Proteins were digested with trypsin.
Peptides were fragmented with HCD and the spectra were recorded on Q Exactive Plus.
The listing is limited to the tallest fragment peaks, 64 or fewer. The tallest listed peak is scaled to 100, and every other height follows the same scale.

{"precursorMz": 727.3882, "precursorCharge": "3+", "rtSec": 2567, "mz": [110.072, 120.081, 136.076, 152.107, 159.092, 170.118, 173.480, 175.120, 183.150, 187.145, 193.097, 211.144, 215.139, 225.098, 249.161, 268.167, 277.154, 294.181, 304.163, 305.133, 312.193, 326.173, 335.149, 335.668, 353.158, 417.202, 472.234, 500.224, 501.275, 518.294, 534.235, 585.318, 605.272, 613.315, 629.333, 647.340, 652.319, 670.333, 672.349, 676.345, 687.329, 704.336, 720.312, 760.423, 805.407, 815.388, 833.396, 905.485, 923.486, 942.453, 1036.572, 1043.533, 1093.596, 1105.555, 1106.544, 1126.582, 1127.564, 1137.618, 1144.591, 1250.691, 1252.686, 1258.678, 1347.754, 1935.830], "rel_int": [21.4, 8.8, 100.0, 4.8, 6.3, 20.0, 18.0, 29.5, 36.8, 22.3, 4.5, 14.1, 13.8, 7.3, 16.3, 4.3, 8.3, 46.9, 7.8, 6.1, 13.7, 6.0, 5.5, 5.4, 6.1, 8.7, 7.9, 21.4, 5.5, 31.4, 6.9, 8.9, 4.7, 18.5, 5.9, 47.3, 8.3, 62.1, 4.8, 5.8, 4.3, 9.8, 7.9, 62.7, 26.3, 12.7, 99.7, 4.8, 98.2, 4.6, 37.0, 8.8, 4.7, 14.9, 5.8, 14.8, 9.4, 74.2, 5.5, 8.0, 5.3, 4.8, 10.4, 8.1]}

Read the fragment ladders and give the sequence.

Taking the precursor at m/z 727.3882 with its charge of 3+, we get a neutral mass of 2179.143 Da.

We read the y series from the C-terminus, starting from water plus a proton (19.018):
y1 175.120: +156.102 = R
y2 304.163: +129.043 = E
y ion 518.294: +214.131 = tentatively L/I + T, order unknown
y ion 647.340: +129.046 = E
y ion 760.423: +113.083 = L/I
y ion 923.486: +163.063 = Y
y ion 1036.572: +113.086 = L/I
y ion 1137.618: +101.046 = T
y ion 1347.754: +210.136 = tentatively L/I + P, order unknown
From the last y ion to the intact peptide (MH+): 832.40 = residues not identified by this step

b series, read from the N-terminus, starting from a proton (1.007):
b2 225.098: +224.091 = tentatively H + S, order unknown
b3 353.158: +128.060 = Q
b4 500.224: +147.066 = F
b5 613.315: +113.091 = L/I
b6 670.333: +57.018 = G
b7 833.396: +163.063 = Y
b9 1043.533: +210.137 = tentatively L/I + P, order unknown
b10 1144.591: +101.058 = T

These singly charged ions give only part of the sequence: <224.091>QFLGY<210.137>TLYLE<214.131>ER. Read L as L or I.

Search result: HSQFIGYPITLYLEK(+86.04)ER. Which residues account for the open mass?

The gap of 224.091 is HS, calculated 224.091.
The gap of 210.137 is PI, calculated 210.137.
The gap of 214.131 is K(+86.04), calculated 214.132.
The peptide's calculated mass is 2179.131 Da.

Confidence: very likely
Peaks accounted for:
175.12	y1
304.16	y2
518.29	y3
647.34	y4
760.42	y5
923.49	y6
1036.57	y7
1137.62	y8
1347.75	y10
225.10	b2
353.16	b3
500.22	b4
613.32	b5
670.33	b6
335.67	b6^2
833.40	b7
417.20	b7^2
1043.53	b9
1144.59	b10
629.33	b11^2
335.15	b3-H2O
652.32	b6-H2O
815.39	b7-H2O
1127.56	b10-NH3
472.23	a4
585.32	a5
805.41	a7
183.15	int PI-CO
187.15	int IT-CO
211.14	int PI
215.14	int IT
249.16	int LY-CO
277.15	int LY
294.18	int PIT-H2O
312.19	int PIT
110.07	imm. H
120.08	imm. F
136.08	imm. Y